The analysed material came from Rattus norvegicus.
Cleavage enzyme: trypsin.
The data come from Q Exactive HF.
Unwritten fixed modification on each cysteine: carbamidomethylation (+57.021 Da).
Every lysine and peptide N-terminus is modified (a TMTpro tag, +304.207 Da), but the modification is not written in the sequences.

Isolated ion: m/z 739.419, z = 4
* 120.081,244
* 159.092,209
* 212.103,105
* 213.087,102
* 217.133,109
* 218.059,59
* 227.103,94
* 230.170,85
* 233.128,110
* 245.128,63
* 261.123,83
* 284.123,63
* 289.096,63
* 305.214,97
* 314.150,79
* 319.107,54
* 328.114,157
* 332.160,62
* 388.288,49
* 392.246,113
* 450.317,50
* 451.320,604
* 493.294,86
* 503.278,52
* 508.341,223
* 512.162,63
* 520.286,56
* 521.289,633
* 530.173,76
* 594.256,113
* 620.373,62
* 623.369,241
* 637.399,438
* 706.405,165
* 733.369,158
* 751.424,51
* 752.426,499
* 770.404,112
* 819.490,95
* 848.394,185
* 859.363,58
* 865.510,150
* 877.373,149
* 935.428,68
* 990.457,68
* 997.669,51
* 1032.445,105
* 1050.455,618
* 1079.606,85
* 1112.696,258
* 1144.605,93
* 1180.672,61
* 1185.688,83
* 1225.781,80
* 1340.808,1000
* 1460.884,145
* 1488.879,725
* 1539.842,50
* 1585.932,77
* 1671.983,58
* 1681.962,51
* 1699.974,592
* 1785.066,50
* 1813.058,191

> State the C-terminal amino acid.
The residue is lysine (K).

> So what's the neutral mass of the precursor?
2953.647 Da = 4 × (m/z − 1.00728).

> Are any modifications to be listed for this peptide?
Yes. Reportable: oxidation on M14.

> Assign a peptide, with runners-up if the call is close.
1. FKLDLDFPNLPYLM(ox)DGK 0.99

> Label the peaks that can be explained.
b6+ at 1340.808, y1+ at 451.320, b4+ at 1112.696, imm(F) at 120.081, y3+ at 623.369, y2+ at 508.341, y4-CH4SO+ at 706.405, y4+ at 770.404, whole tag at 305.214, y5-CH4SO+ at 819.490, y7-CH4SO+ at 1079.606, b5+ at 1225.781, b3+ at 997.669

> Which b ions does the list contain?
b3, b4, b5 and b6.